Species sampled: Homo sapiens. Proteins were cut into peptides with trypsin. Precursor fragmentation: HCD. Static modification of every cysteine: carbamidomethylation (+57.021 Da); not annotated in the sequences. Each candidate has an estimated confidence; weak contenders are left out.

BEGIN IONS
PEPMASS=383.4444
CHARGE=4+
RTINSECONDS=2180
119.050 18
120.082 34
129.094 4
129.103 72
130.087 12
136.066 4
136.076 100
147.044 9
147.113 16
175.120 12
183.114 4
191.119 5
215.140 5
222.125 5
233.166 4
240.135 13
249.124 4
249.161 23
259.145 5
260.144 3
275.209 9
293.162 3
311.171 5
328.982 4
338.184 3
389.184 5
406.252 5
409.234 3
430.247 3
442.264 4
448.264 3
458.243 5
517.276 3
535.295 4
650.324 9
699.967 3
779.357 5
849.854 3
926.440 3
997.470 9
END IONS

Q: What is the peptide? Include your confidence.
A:
- YLEKAFEDEMKK, probability 99%

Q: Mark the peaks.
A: imm Y = 136.076; y1-H2O = 129.103; imm F = 120.082; a2 = 249.161; y1 = 147.113; y1-NH3 = 130.087; y2 = 275.209; y8 = 997.470; y5 = 650.324; internal EMK = 389.184; y3 = 406.252; y6 = 779.357; b2-H2O = 259.145; y4 = 535.295; internal MK = 260.144; b4-NH3 = 517.276; y7 = 926.440

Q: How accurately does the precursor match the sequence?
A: Compared with the calculated m/z (383.4432), the error amounts to +3.2 ppm.

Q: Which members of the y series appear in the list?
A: y1, y2, y3, y4, y5, y6, y7 and y8.